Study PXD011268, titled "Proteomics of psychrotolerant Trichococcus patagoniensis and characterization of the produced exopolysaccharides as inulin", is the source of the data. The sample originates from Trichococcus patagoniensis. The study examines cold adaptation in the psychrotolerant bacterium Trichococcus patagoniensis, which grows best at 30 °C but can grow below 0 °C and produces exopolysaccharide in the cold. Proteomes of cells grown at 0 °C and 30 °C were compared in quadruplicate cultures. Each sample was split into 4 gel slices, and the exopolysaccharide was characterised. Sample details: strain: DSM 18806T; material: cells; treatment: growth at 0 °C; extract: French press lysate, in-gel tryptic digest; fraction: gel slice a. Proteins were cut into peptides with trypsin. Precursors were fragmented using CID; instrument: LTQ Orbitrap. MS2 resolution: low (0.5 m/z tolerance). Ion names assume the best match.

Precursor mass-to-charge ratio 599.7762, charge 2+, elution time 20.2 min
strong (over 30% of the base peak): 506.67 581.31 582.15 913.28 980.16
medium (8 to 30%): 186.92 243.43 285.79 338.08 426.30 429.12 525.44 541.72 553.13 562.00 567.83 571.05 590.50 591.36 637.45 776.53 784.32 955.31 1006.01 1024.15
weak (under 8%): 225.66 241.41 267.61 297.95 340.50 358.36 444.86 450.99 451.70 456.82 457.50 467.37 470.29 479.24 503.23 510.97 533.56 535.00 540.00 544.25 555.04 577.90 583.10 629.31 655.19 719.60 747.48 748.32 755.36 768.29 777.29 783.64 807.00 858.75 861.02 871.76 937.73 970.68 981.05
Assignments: 338.08 y2+ +YR, 450.99 y3+ +L, 637.45 y5+ +GE, 784.32 y6+ +M(+15.99), 913.28 y7+ +E, 506.67 y8++ +V, 186.92 b2+ +DA, 285.79 b3+ +V, 562.00 b5+ +EM(+15.99), 1024.15 b9+, 590.50 precursor-H2O++
Best match: DAVEM(+15.99)GELYR
Confidence in the match: firm, 99%
Modifications: oxidation on M5
Chemical formula: C50H79N13O19S
Precursor error: +3.5 ppm
Intensity explained: 35%
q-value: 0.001
From protein: Protein translocase subunit SecA (secA, A0A2T5IMH3)
Location: 137-146
Species: Trichococcus patagoniensis
Precursor neutral mass: 1197.538 Da
Order taken from the database: D1-A2, G6-E7